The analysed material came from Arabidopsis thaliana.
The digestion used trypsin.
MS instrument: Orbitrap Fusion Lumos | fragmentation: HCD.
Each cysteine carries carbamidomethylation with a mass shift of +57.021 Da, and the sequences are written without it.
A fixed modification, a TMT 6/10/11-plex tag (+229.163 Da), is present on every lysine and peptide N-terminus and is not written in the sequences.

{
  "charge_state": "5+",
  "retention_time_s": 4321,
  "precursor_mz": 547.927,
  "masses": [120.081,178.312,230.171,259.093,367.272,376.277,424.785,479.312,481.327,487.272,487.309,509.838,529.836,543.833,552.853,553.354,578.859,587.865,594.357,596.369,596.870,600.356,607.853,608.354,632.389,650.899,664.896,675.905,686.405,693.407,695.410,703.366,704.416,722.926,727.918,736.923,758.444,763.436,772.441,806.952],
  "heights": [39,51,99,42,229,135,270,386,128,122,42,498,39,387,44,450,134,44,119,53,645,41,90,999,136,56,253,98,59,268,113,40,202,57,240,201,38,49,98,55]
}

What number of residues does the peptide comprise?
Residues: 18.

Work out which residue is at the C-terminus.
Lysine (K)

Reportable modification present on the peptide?
No, nothing to report.

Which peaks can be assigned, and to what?
y1 +K at 376.277, y2^2 +K at 367.272, y3^2 +D at 424.785, y4^2 +I at 481.327, y5^2 +G at 509.838, y6^2 +S at 553.354, y7^2 +S at 596.870, y8^2 +A at 632.389, y9^2 +S at 675.905, y10^2 +G at 704.416, b3 +EAG at 487.272, b4 +L at 600.356, b5^2 +K at 479.312, b6^2 +E at 543.833, b7^2 +E at 608.354, b8^2 +I at 664.896, b9^2 +G at 693.407, b10^2 +S at 736.923, b11^2 +A at 772.441, y7-H2O^2 at 587.865, y10-H2O^2 at 695.410, b10-H2O^2 at 727.918, b11-H2O^2 at 763.436, b12-H2O^2 at 806.952, int(EE) at 259.093, int(KE) at 487.309, intact tag at 230.171

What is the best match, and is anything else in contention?
EAGLKEEIGSASSGIDKK (confident)